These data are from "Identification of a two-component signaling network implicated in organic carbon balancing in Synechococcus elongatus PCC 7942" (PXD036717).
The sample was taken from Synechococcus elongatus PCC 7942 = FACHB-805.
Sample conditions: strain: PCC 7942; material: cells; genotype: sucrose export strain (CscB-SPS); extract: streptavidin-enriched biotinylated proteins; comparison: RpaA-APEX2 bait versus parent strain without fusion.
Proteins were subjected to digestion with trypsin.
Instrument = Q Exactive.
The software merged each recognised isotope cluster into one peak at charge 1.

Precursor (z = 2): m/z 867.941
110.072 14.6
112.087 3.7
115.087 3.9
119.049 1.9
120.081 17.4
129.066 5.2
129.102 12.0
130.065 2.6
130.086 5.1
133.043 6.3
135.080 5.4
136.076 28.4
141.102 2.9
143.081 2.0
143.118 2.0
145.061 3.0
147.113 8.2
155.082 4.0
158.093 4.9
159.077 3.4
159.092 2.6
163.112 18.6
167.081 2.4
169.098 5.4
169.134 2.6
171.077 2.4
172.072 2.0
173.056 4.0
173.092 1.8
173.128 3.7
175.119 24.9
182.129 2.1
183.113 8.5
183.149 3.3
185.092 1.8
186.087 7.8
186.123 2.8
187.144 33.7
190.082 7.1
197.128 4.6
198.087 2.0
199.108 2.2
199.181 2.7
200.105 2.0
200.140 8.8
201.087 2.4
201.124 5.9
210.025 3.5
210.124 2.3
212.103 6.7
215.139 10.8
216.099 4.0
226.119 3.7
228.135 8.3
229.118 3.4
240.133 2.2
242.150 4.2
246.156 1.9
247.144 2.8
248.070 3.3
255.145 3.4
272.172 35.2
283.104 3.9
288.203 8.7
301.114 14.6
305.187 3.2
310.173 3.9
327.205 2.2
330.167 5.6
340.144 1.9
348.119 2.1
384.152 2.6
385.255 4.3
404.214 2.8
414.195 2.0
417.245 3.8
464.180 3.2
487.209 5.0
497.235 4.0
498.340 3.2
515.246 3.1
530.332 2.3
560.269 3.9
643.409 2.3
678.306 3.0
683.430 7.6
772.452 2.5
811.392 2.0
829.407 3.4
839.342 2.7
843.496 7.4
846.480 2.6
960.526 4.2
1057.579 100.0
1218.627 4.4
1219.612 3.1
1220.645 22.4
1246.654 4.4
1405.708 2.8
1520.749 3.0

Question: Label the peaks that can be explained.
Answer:
y9	1057.579
y2	272.172
a2	187.144
Y immonium	136.076
y1	175.119
y10	1220.645
internal DGQ	301.114
b2	215.139
internal GQ	186.087
internal PN	212.103
internal LD-CO	201.124
b3	330.167
y1-NH3	158.093
b2-H2O	197.128
y3	385.255
internal QL	242.150
y8	960.526
b5-H2O	497.235
internal DG	173.056
R-NH3 immonium	112.087
y2-NH3	255.145
internal LD	229.118
y4	498.340
internal DGQY	464.180
b5	515.246
y13	1520.749
internal DG-CO	145.061
b6	678.306
y7	846.480

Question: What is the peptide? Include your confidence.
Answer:
1) TLDGQYPNYGQLIPR	99%